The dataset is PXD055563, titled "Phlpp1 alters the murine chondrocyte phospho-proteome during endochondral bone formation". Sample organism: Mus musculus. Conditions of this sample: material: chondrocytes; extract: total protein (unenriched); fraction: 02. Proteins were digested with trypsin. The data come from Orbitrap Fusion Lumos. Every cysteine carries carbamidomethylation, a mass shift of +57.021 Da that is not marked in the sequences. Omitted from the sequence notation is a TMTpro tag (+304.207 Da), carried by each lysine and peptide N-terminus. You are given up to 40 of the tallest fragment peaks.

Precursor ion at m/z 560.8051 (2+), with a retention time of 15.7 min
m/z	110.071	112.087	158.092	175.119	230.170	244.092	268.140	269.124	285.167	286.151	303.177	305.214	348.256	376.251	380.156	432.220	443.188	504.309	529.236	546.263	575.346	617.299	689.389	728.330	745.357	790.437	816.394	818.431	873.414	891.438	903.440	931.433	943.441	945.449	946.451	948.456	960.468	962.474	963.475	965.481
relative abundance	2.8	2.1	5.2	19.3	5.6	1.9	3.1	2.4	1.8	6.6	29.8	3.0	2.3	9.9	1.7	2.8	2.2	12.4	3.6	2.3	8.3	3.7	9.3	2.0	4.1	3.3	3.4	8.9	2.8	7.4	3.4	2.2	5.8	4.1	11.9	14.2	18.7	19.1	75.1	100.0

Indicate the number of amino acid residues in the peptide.
7 residues.

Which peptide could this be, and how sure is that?
1. AQANEQR: 0.99

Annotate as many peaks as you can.
303.177 -> y2, 175.119 -> y1, 504.309 -> b2, 376.251 -> b1, 689.389 -> b4, 818.431 -> b5, 575.346 -> b3, 286.151 -> y2-NH3, 158.092 -> y1-NH3, 745.357 -> y6, 617.299 -> y5, 529.236 -> y4-NH3, 790.437 -> a5, 305.214 -> cleaved tag, 432.220 -> y3, 348.256 -> a1, 546.263 -> y4, 443.188 -> internal QANE, 112.087 -> imm R-NH3, 728.330 -> y6-NH3, 285.167 -> y2-H2O

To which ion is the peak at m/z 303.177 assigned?
The signal at m/z 303.177 corresponds to y2, namely the last 2 residues (QR), charge 1+.

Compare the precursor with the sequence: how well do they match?
Calculated m/z 560.8051 implies an error of -0.1 ppm.